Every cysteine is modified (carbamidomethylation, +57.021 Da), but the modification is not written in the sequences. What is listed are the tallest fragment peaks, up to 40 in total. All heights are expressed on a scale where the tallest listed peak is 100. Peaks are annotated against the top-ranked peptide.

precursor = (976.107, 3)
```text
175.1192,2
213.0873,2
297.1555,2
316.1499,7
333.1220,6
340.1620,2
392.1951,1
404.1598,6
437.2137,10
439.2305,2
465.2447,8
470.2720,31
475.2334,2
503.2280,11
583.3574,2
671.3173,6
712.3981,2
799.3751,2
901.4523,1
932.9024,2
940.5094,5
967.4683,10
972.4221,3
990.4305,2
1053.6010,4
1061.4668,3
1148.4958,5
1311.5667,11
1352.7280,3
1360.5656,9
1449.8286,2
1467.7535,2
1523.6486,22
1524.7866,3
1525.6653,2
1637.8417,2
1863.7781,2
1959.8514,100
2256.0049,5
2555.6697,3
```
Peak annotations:
  175.1192 y1+
  213.0873 internal PD
  297.1555 internal APAG
  333.1220 b3+
  340.1620 b4-CH4SO+
  404.1598 b4+
  437.2137 internal PPGGQ
  439.2305 b5-CH4SO+
  465.2447 internal PAPAGA
  475.2334 a5+
  503.2280 b5+
  671.3173 b7+
  967.4683 b11+
  972.4221 y7-H2O+
  990.4305 y7+
  1061.4668 y8+
  1148.4958 y9+
  1311.5667 y10+
  1523.6486 y12+
  1959.8514 y17+
  2256.0049 y21+
Match: M[+15.9949]GQAVPAPAGAPPGGQPDYSAAW[+31.9898]AEYYR (confidence 0.35)
Neutral mass: 2925.299 Da

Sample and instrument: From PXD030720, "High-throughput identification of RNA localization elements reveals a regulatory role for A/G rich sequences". organism=Mus musculus. Proteins were proteolysed with trypsin. The instrument was Q Exactive HF. Where isotope peaks gave a fragment's charge, it was converted to its singly charged m/z.